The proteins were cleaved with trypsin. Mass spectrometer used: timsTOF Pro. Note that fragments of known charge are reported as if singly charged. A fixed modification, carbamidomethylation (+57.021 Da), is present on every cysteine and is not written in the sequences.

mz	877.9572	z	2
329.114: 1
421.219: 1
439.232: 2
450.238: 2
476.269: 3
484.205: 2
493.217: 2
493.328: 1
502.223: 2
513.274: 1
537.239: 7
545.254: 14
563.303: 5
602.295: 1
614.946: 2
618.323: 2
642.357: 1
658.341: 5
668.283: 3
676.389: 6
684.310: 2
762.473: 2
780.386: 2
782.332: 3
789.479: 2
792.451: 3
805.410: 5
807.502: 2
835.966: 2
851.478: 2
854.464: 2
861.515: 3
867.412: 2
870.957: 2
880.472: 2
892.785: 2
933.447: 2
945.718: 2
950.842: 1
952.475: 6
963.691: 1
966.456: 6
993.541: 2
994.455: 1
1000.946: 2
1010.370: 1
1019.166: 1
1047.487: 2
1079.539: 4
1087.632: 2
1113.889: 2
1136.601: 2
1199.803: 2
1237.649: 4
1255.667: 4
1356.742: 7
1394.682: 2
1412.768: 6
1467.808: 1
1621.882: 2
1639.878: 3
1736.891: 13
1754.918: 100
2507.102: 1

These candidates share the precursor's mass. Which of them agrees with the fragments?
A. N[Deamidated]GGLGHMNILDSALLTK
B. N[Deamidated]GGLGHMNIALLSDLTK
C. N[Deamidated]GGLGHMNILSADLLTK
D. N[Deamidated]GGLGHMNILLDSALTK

Best fit: B
The b and y ions that match come to 7 for A, 13 for B, 7 for C and 7 for D.

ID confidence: 0.98
Fragment matches:
| m/z | ion |
|---|---|
| 476.269 | y4 |
| 537.239 | b6 |
| 563.303 | y5 |
| 668.283 | b7 |
| 676.389 | y6 |
| 782.332 | b8 |
| 789.479 | y7 |
| 966.456 | b10 |
| 1079.539 | b11 |
| 1087.632 | y10 |
| 1394.682 | b14 |
| 1412.768 | y13 |
| 1621.882 | y16-H2O |
| 1639.878 | y16 |
| 1754.918 | precursor |